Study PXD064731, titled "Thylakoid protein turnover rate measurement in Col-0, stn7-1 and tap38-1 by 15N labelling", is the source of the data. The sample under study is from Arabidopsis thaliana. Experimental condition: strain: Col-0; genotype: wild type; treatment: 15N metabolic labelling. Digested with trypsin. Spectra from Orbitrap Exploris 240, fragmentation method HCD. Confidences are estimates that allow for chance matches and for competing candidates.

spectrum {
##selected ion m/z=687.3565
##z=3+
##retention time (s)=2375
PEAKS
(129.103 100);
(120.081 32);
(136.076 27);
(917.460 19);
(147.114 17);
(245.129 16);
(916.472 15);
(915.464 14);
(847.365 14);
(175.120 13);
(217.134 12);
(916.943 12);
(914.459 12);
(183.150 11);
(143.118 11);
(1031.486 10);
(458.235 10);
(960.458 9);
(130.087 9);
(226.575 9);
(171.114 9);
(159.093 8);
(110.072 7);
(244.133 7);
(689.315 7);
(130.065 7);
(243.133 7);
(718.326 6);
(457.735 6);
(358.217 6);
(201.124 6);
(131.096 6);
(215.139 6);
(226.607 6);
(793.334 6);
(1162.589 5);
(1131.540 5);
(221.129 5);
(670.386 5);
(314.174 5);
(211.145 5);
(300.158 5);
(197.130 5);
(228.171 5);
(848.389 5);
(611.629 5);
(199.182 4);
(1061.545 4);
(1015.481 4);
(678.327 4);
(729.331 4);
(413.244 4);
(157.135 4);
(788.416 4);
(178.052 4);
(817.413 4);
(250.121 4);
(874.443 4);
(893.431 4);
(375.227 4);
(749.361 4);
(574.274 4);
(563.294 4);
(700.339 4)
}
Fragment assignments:
120.081  imm F
129.103  y1-H2O
130.087  y1-NH3
147.114  y1
211.145  b2-NH3
228.171  b2
244.133  y2
300.158  int DIA
314.174  int ALE
358.217  int PFI
413.244  int DIAL
611.629  y16 3+
689.315  int PFISED
718.326  y6
729.331  y13-H2O 2+
847.365  y7
916.472  b8
916.943  y16 2+
960.458  y8
1031.486  y9
Top hit: KVPFISEDIALEC[Carbamidomethyl]EGKD[Dehydrated]K (35%) / something unlisted (65%)